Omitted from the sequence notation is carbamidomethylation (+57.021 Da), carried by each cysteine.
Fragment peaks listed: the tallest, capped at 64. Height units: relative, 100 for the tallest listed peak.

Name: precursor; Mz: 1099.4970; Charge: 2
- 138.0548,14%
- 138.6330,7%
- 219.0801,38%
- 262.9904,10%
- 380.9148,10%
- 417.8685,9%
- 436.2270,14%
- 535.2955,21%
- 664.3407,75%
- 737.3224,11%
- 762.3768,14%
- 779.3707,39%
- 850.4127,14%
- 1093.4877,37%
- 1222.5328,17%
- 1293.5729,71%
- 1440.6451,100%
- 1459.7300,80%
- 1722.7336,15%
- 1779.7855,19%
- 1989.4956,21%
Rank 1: AM[+15.9949]LSGPGQFAENEAN[+0.9840]EVNFR - 0.98
Modified residues: oxidation on M2 and deamidation on N15; Chemical formula: C93H140N26O34S; Calculated monoisotopic mass: 2196.9746 Da; Mass error: +2.2 ppm; Intensity explained: 70%; Bond coverage: 11 of 19; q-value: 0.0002; Order not fixed by the main ion series: A1-M2, L3-S4, G5-Q8, N12-E13, N18-R20
Peak assignments:
1440.6451	y12
664.3407	y5
1293.5729	y11
779.3707	y6
219.0801	b2
1093.4877	y9
535.2955	y4
1779.7855	y16
1222.5328	y10
436.2270	y3
850.4127	y7

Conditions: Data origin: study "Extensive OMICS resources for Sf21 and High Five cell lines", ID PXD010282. The study's record names Spodoptera frugiperda and Trichoplusia ni. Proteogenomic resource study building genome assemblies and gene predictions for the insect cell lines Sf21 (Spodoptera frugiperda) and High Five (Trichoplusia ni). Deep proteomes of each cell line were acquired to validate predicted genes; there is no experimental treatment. Recorded for this sample: strain: High Five; material: cells; extract: tryptic peptides, high pH reversed-phase prefractionated; method: MaxQuant Andromeda peak list, HCD FTMS. Peptides were generated by digestion with trypsin. Fragments with a clear isotope pattern were recalculated as singly charged ions.